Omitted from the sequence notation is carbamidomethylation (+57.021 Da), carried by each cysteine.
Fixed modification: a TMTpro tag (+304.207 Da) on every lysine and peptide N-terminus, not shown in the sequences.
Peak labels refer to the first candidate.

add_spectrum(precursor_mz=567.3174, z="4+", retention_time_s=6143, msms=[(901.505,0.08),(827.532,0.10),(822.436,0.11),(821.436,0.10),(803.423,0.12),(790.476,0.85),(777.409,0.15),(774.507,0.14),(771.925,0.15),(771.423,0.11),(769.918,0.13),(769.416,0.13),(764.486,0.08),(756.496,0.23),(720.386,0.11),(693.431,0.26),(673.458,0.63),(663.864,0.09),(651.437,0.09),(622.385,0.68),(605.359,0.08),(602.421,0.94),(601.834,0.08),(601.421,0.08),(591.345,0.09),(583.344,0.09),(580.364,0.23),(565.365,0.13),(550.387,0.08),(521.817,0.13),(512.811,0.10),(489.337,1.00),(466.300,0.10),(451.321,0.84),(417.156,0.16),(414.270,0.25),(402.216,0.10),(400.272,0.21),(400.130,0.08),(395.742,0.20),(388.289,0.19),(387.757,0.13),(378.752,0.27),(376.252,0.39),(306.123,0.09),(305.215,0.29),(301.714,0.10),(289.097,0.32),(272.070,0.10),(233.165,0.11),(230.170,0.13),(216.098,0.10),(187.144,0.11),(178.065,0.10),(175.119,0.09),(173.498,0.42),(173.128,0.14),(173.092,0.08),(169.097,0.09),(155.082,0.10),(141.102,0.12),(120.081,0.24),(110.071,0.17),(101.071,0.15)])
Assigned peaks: 451.321 -> y1, 565.365 -> y2, 622.385 -> y3, 790.476 -> y5, 395.742 -> y5²⁺, 376.252 -> b1, 489.337 -> b2, 602.421 -> b3, 673.458 -> b4, 774.507 -> b5, 605.359 -> y3-NH3, 901.505 -> y6-NH3, 756.496 -> b5-H2O, 827.532 -> b6-H2O, 141.102 -> internal PA-CO, 155.082 -> internal AT-H2O, 169.097 -> internal PA, 173.092 -> internal AT, 216.098 -> internal SQ, 289.097 -> internal QC, 417.156 -> internal QCQ, 101.071 -> immonium Q, 305.215 -> tag ion
First choice: ALLATASQCQQPAGNK
Estimated probability: 99%
Runners-up: none found
Mass error: +0.4 ppm
Explained intensity: 58%
Backbone bonds with an ion: 9 of 15
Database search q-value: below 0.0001
Organism: Mus musculus
Observed mass: 2265.240 Da
Order taken from the database: A6-Q11, P12-A13

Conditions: The sample under study is from Mus musculus. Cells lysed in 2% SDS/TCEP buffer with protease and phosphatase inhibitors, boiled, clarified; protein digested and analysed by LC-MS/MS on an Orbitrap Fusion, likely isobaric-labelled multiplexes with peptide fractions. Digestion protease: trypsin. Tandem mass spectra were obtained on Orbitrap Fusion by means of HCD fragmentation.